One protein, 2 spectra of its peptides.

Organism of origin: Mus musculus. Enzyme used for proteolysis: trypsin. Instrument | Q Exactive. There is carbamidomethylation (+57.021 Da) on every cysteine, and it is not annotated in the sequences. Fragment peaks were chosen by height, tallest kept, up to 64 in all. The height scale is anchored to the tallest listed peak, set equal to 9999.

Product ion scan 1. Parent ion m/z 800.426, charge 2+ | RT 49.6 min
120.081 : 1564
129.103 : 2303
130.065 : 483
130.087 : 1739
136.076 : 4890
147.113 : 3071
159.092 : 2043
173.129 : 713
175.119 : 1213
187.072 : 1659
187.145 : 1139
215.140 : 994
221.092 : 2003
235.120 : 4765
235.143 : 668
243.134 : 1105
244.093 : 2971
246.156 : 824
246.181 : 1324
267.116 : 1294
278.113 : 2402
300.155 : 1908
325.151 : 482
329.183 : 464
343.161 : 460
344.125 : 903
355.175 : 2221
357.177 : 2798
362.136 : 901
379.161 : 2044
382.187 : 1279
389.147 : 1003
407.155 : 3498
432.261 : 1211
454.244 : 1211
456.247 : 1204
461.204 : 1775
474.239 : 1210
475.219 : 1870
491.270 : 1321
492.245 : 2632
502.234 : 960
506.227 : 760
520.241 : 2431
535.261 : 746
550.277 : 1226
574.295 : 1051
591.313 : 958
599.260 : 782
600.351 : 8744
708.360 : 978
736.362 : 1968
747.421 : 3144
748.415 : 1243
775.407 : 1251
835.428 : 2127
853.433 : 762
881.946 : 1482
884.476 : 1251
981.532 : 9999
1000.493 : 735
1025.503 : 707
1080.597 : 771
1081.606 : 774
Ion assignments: y1 +K at 147.113, y2 +V at 246.181, y3 +W at 432.261, y5 +PA at 600.351, y6 +F at 747.421, y7 +H at 884.476, y8 +P at 981.532, y8^2+ at 491.270, y9 +V at 1080.597, b2 +YG at 221.092, b3 +G at 278.113, b4 +E at 407.155, b5 +L at 520.241, b9 at 1000.493, y1-H2O at 129.103, y1-NH3 at 130.087, b4-H2O at 389.147, b5-H2O at 502.234, a4 at 379.161, a5 at 492.245, int(GE) at 187.072, int(EL-CO) at 215.140, int(PH) at 235.120, int(EL) at 243.134, int(GGE) at 244.093, int(GEL) at 300.155, int(PAW) at 355.175, int(GGEL) at 357.177, int(PHF) at 382.187, int(PAWV) at 454.244, int(PHFPA) at 550.277, int(PHFPAW) at 736.362, imm. F at 120.081, imm. Y at 136.076, imm. W at 159.092, y9 iso1 at 1081.606
First choice: YGGELVPHFPAWVK (0.99)

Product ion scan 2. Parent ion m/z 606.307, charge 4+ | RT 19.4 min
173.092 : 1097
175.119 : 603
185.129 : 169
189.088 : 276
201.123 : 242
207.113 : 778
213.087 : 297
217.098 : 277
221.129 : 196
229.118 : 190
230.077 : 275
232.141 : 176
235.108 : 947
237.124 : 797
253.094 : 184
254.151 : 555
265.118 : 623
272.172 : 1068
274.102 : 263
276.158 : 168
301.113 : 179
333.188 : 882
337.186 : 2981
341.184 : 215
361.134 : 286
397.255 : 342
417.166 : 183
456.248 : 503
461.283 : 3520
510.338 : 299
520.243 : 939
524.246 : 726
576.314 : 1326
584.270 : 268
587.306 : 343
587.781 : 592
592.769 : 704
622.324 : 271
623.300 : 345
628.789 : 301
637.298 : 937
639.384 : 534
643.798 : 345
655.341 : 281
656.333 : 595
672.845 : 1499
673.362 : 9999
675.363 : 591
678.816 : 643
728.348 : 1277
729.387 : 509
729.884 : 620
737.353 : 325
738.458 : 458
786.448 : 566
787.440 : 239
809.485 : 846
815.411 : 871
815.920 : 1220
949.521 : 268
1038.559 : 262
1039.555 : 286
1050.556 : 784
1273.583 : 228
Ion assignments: y1 +R at 175.119, y2 +G at 232.141, y3 +T at 333.188, y4 +K at 461.283, y5 +D at 576.314, y6 +P at 673.362, y6^2+ at 337.186, y7 +I at 786.448, y9 +TY at 1050.556, b2 +AT at 173.092, b5 +VHD at 524.246, b10^2+ at 520.243, b12 +YA at 1273.583, b12^2+ at 637.298, b14^2+ +VT at 737.353, y6-NH3 at 656.333, b3-H2O at 254.151, b11-H2O^2+ at 592.769, b14-H2O^2+ at 728.348, int(TV) at 201.123, int(YA-CO) at 207.113, int(PD) at 213.087, int(DN) at 230.077, int(YA) at 235.108, int(TY-CO) at 237.124, int(HD) at 253.094, int(TY) at 265.118, int(DGT) at 274.102, int(PDK) at 341.184
First choice: ATVHDNKDGTYAVTYIPDKTGR (0.99)

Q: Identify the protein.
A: Filamin-B (Flnb, Q80X90).